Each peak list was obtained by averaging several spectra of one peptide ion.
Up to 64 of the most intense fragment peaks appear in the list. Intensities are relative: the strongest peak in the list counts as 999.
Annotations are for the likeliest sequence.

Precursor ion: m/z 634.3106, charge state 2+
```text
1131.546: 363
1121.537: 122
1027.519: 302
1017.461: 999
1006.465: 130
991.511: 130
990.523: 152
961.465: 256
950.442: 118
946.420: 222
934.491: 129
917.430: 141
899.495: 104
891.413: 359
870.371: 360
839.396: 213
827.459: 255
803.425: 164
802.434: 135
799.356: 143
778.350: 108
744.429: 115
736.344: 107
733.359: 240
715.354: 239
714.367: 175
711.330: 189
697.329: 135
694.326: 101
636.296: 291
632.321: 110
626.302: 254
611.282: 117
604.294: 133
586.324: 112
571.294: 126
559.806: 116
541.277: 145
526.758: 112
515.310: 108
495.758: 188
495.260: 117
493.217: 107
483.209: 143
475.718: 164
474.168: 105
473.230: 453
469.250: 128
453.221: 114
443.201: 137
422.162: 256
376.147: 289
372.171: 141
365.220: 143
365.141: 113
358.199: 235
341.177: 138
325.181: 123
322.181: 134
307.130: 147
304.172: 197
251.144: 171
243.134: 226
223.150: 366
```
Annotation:
422.16 y3
636.30 y5
799.36 y6
946.42 y7
1017.46 y8
251.14 b2
322.18 b3
469.25 b4
632.32 b5
733.36 b6
961.47 b8
304.17 b3-H2O
715.35 b6-H2O
223.15 a2
493.22 YTID internal
495.26 IAFY internal
Candidates, best first:
- HIAFYTIDC(cam)K | firm
PTMs: carbamidomethylation on C9; Formula: C58H86N14O16S; Calculated monoisotopic mass: 1266.6067 Da; Intensity explained: 33%; Order not fixed by the main ion series: H1-I2, C9-K10

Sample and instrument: The biological material was derived from Zea mays. Method used for fragmentation: CID.